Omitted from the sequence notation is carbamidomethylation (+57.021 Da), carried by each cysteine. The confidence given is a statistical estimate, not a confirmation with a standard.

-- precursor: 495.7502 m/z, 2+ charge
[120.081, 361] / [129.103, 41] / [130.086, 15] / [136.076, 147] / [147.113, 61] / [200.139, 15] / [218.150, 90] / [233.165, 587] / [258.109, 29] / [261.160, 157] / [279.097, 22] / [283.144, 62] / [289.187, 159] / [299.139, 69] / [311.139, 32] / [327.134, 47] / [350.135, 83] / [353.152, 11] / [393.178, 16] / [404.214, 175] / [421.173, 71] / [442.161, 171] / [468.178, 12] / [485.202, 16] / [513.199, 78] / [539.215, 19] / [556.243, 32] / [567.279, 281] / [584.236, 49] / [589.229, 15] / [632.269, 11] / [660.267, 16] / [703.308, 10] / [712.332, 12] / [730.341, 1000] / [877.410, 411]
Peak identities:
120.081	imm. F
129.103	y1-H2O+
130.086	y1-NH3+
136.076	imm. Y
147.113	y1+
200.139	y2-H2O+
218.150	y2+
233.165	a2+
258.109	internal DAA
261.160	b2+
279.097	internal YD
283.144	internal FY-CO
289.187	y3+
299.139	internal YY-CO
311.139	internal FY
327.134	internal YY
350.135	internal YDA
404.214	y4+
421.173	internal YDAA
442.161	internal YYD
513.199	internal YYDA
567.279	y5+
589.229	internal FYYD
712.332	y6-H2O+
730.341	y6+
877.410	y7+
Proposed peptides: {"LFYYDAAK": 0.99}
Intensity explained: 96%
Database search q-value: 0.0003
Stretches of unproven order: none

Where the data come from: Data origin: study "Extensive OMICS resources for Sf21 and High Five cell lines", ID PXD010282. Species in the dataset: Spodoptera frugiperda and Trichoplusia ni. Sample conditions: strain: High Five; material: cells; extract: tryptic peptides, high pH reversed-phase prefractionated; method: MaxQuant Andromeda peak list, HCD FTMS. Proteolytic enzyme: trypsin. Charge deconvolution was applied to those fragments whose charge was readable.